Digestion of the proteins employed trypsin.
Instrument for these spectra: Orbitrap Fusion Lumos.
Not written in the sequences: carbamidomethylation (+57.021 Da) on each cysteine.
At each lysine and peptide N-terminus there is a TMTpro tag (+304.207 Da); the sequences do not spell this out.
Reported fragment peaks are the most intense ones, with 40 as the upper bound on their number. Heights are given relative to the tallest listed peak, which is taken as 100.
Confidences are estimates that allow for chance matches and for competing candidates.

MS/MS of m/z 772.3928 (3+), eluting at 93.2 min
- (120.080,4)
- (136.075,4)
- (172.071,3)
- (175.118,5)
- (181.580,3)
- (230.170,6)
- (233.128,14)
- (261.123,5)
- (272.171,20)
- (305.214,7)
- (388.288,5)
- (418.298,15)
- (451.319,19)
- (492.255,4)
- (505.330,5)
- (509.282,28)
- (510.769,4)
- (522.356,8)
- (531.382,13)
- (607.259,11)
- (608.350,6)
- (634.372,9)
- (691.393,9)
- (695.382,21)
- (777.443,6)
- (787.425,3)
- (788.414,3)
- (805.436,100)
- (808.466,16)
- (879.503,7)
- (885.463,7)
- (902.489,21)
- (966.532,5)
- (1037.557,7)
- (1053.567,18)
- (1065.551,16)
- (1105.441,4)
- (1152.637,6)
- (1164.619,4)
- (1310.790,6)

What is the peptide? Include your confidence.
- LSEGNPYVSSALSVPAS(+79.97)PR | 99%

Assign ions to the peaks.
y1: 175.118
y2: 272.171
y5: 607.259
b1: 418.298
b2: 505.330
b3: 634.372
b4: 691.393
b5: 805.436
b6: 902.489
b7: 1065.551
b8: 1164.619
y5-H3PO4: 509.282
y6-H3PO4: 608.350
y7-H3PO4: 695.382
y8-H3PO4: 808.466
y9-H3PO4: 879.503
y10-H3PO4: 966.532
y11-H3PO4: 1053.567
y12-H3PO4: 1152.637
b5-H2O: 787.425
b5-NH3: 788.414
b6-NH3: 885.463
a5: 777.443
a7: 1037.557
internal GN: 172.071
internal PY-CO: 233.128
internal PY: 261.123
immonium Y: 136.075
intact tag: 305.214

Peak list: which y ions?
y1, y2 and y5.